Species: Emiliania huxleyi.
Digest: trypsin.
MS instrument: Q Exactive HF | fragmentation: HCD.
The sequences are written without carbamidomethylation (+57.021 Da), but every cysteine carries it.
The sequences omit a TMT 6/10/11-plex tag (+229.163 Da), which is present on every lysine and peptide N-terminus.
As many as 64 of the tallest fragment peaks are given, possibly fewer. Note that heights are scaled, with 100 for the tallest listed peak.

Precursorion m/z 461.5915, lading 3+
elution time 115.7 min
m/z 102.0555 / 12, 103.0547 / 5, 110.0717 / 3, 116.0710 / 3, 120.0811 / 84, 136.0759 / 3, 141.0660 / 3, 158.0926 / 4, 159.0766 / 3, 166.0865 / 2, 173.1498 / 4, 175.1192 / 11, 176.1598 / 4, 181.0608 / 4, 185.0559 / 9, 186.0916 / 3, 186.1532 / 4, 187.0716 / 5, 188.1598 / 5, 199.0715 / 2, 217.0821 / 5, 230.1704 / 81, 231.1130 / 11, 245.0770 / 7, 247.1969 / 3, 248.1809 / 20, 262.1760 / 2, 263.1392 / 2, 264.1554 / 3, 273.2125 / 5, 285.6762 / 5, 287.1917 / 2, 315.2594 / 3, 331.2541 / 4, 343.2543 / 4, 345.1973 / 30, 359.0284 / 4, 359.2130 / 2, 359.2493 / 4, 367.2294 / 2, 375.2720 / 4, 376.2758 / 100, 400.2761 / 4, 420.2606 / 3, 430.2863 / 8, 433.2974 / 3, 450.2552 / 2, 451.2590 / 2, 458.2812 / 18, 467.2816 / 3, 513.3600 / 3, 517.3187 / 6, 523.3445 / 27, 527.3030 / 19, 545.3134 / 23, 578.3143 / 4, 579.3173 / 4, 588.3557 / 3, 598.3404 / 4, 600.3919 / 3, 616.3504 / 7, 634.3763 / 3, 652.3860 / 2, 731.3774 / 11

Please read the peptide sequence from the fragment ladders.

The precursor appears at m/z 461.5915 with charge 3+; its neutral mass is 1381.753 Da.

y series read C-terminus first; origin at water plus a proton (19.018):
y1 376.2758: +357.2580 = K(+229.16)
y2 523.3445: +147.0687 = F
y3 652.3860: +129.0415 = E
Last y ion to whole peptide (MH+): 730.37 = an unresolved gap

b-ion ladder, read starting at the N-terminus, from a single proton (1.007):
b1 345.1973: +344.1900 = D with the terminal +229.16
b2 458.2812: +113.0839 = L/I
b3 545.3134: +87.0322 = S
b4 616.3504: +71.0370 = A
b5 731.3774: +115.0270 = D
Gap between the last b ion and the whole peptide (MH+, less water): 633.37 = an unresolved gap

The sequence assigned to this spectrum is DLSADEFK, and its computed mass is 1381.749 Da. These steps cannot tell L from I.

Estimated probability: 0.99
Ions assigned: y(1) = 376.28, imm(F) = 120.08, tag ion = 230.17, b(1) = 345.20, y(2) = 523.34, b(3) = 545.31, b(3)-H2O = 527.30, b(2) = 458.28, imm(E) = 102.06, b(5) = 731.38, a(2) = 430.29, b(4) = 616.35, internal DE = 245.08, a(3) = 517.32, internal DE-CO = 217.08, internal AD = 187.07, y(1)-NH3 = 359.25, b(4)-H2O = 598.34, y(3)-H2O = 634.38, a(4) = 588.36, internal SA-H2O = 141.07, internal SA = 159.08, y(3) = 652.39, y(2)^2 = 262.18